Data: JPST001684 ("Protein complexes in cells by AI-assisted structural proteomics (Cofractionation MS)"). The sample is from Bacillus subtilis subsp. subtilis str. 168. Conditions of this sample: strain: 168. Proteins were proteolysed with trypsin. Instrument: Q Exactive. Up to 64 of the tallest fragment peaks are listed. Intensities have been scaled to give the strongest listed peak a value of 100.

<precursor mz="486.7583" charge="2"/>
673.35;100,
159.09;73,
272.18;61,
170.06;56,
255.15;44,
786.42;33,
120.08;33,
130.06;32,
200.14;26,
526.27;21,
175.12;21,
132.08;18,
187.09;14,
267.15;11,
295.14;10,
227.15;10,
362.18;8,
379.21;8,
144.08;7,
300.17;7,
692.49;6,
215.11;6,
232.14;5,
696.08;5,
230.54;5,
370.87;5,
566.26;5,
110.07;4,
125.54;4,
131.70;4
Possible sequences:
1) WLFFFGR	99%
Modifications: none
Elemental formula: C52H65N11O8
Calculated monoisotopic mass: 971.5018 Da
Matched intensity: 62%
Bonds covered: 6 of 6
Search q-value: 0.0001
Protein: SPbeta prophage-derived glycosyltransferase SunS (sunS, O31986)
Residues: 253-259
Protein's organism: Bacillus subtilis
Measured neutral mass: 971.502 Da
Order not fixed by the main ion series: none
Assigned peaks: 120.08 = imm(F); 159.09 = imm(W); 175.12 = y1; 215.11 = y2-NH3; 232.14 = y2; 267.15 = internal-FF-CO; 272.18 = a2; 295.14 = internal-FF; 300.17 = b2; 362.18 = y3-NH3; 379.21 = y3; 526.27 = y4; 673.35 = y5; 786.42 = y6